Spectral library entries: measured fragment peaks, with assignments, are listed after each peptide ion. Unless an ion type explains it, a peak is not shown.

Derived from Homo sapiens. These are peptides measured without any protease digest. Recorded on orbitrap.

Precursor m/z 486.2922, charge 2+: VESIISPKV
```
	70.066, 12 = imm P
	72.081, 83 = imm V
	86.097, 35 = imm L/I
	102.055, 17 = imm E
	118.086, 6 = y1
	201.123, 82 = a2
	226.155, 30 = int PK
	229.118, 59 = b2
	246.181, 11 = y2
	298.139, 14 = b3-H2O
	313.186, 9 = int SPK
	316.150, 12 = b3
	343.233, 59 = y3
	430.265, 39 = y4
	525.339, 7 = y5-H2O
	543.347, 16 = y5
	743.465, 100 = y7
	854.493, 10 = b8
	872.509, 26 = y8
```
Confidence in the match: 0.99

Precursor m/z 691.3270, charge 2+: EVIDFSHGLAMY
```
	104.053, 56 = imm M
	120.081, 10 = imm F
	136.076, 38 = imm Y
	175.090, 7 = int AM-CO
	182.081, 70 = y1
	201.123, 88 = a2
	203.085, 13 = int AM
	211.108, 16 = b2-H2O
	229.118, 51 = b2
	313.122, 33 = y2
	439.219, 8 = b4-H2O
	867.398, 22 = b8-H2O
	885.410, 17 = b8
	925.423, 11 = y8
	970.498, 9 = a9
	980.482, 45 = b9-H2O
	998.496, 41 = b9
	1040.450, 31 = y9
	1051.521, 87 = b10-H2O
	1069.530, 100 = b10
	1153.535, 43 = y10
	1182.559, 9 = b11-H2O
	1200.570, 20 = b11
```
Confidence in the match: 0.99